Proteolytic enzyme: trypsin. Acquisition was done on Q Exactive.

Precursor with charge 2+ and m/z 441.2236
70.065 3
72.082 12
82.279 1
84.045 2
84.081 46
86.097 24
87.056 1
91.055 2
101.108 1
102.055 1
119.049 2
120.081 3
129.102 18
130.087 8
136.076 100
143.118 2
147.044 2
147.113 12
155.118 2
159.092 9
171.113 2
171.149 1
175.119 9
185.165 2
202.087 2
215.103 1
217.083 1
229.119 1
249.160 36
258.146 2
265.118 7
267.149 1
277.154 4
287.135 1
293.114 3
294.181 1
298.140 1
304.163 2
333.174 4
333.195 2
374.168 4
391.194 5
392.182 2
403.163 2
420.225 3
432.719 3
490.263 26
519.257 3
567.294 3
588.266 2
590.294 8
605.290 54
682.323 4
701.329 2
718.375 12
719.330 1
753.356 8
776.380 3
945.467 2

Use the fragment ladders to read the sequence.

Neutral precursor mass: 880.433 Da, from m/z 441.2236 at charge 2+.

y ladder as read from the C-terminus, with water plus a proton (19.018) as the base:
y1 175.119: +156.101 = R
y2 304.163: +129.044 = E
y3 391.194: +87.031 = S
y4 490.263: +99.069 = V
y5 605.290: +115.027 = D
y6 718.375: +113.085 = L/I
From the last y ion to the whole peptide (MH+): 163.06 = Y

The b ions, taken from the N-terminus, build up from a proton (1.007):
b2 277.154: +276.147 = maybe L/I + Y; order not shown
b3 392.182: +115.028 = D

The matched sequence, YLDVSER, has a theoretical mass of 880.429 Da. Note that the steps do not separate L from I.

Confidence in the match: 99%
Matched peaks: immonium Y = 136.08, y5+ = 605.29, a2+ = 249.16, y4+ = 490.26, immonium L/I = 86.10, immonium V = 72.08, y6+ = 718.38, y1+ = 175.12, y3+ = 391.19, b3-H2O+ = 374.17, b2+ = 277.15, b3+ = 392.18, y5-NH3+ = 588.27, y2+ = 304.16, immonium E-H2O = 84.05, immonium E = 102.06, int SE = 217.08, y2-NH3+ = 287.14, int DV = 215.10, int LD = 229.12